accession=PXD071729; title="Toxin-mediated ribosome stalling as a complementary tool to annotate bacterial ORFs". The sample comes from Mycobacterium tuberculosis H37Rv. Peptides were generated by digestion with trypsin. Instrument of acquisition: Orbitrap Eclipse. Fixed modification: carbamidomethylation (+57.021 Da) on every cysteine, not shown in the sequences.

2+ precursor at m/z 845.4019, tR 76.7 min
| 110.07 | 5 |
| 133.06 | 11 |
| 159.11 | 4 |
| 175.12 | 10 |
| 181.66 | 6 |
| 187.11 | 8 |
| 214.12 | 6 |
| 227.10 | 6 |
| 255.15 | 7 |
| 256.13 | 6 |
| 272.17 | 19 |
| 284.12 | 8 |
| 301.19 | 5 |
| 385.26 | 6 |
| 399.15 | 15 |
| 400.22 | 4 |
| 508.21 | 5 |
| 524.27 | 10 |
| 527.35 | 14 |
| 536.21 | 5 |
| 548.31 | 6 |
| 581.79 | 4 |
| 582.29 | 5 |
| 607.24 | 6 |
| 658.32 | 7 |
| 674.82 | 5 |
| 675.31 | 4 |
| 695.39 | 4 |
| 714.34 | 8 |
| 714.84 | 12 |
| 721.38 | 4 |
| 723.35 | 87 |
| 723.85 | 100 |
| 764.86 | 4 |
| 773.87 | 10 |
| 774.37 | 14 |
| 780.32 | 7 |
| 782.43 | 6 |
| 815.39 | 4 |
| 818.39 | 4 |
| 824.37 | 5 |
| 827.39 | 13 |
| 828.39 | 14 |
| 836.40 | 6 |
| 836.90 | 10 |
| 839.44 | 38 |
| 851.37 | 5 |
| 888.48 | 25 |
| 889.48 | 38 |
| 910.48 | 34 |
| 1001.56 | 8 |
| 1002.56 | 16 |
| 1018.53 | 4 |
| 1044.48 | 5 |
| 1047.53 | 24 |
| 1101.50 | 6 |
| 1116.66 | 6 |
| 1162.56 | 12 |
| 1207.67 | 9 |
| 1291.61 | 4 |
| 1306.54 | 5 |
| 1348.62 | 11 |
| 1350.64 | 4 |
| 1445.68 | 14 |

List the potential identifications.
(ac)-TTPGEDHAGSFYLPR
ID confidence: 90%

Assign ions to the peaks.
175.12	y1
272.17	y2
385.26	y3
548.31	y4
695.39	y5
782.43	y6
839.44	y7
910.48	y8
1047.53	y9
524.27	y9++
1162.56	y10
581.79	y10++
1291.61	y11
1348.62	y12
674.82	y12++
1445.68	y13
723.35	y13++
773.87	y14++
780.32	b7
851.37	b8
255.15	y2-NH3
714.34	y13-H2O++
714.84	y13-NH3++
764.86	y14-H2O++
227.10	b2-H2O
836.40	precursor-H2O++
256.13	int. TPG
284.12	int. PGE
399.15	int. PGED
607.24	int. PGEDHA
110.07	Imm-H
582.29	y10++ isotope
723.85	y13++ isotope
774.37	y14++ isotope
836.90	precursor-H2O++ isotope

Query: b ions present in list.
b7 and b8.